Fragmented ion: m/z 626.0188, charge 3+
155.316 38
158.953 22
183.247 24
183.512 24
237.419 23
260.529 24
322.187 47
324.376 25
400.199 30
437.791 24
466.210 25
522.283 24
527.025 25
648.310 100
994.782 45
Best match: LHANLPLGSVLLPGGDFR [possible]
Precursor neutral mass: 1875.035 Da
Annotation:
155.316 38 unknown
158.953 22 unknown
183.247 24 unknown
183.512 24 unknown
237.419 23 unknown
260.529 24 unknown
322.187 47 b3
324.376 25 unknown
400.199 30 unknown
437.791 24 unknown
466.210 25 unknown
522.283 24 y10-17^2
527.025 25 unknown
648.310 100 y6
994.782 45 unknown

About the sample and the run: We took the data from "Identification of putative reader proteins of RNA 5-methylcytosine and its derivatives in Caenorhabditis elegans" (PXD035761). The analysed material came from Caenorhabditis elegans. Whole-worm lysate pulldown with biotinylated modified RNA baits; TCEP reduction, iodoacetamide alkylation, Lys-C/trypsin digestion, C18 desalting; nano RP-LC (50 cm EASY-Spray C18, 4 h gradient) on Q Exactive, DDA top-15 HCD; MaxQuant, iBAQ. Recorded for this sample: material: whole worm lysate, RNA bait pulldown; time: gravid adult; medium: NGM plates with E. coli HB101. Digestion: trypsin. Instrument for these spectra: Q Exactive. Note that fragments of known charge are reported as if singly charged.